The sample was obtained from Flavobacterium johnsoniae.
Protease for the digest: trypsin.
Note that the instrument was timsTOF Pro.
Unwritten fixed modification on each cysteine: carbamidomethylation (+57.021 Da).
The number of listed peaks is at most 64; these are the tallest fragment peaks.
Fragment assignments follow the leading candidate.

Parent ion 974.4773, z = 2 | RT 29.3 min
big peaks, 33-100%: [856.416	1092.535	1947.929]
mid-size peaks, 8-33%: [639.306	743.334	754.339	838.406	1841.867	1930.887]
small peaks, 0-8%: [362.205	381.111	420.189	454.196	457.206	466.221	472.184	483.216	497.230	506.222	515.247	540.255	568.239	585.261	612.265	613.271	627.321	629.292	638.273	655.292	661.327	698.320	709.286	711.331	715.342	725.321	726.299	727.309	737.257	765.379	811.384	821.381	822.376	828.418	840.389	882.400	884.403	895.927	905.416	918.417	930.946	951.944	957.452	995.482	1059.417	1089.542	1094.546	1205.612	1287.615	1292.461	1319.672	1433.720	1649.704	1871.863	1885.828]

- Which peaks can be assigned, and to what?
  362.205	y3
457.206	int DNNI
497.230	b5-H2O
515.247	b5
612.265	b6-NH3
629.292	b6
639.306	y6
715.342	a7
725.321	b7-H2O
726.299	b7-NH3
743.334	b7
754.339	y7
828.418	a8
838.406	b8-H2O
856.416	b8
882.400	y8
995.482	y9
1092.535	y10
1205.612	y11
1319.672	y12
1433.720	y13

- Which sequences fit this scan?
  ASLQDNNIPLQDGGYSQK [0.99]

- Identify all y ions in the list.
  y3, y6, y7, y8, y9, y10, y11, y12 and y13.

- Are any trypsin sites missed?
  No site was missed.

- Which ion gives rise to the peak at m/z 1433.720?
  m/z 1433.720 is y13: the last 13 residues (NNIPLQDGGYSQK), charge 1+.

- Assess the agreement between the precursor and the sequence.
  theoretical_mz=974.4740; error=+3.4 ppm.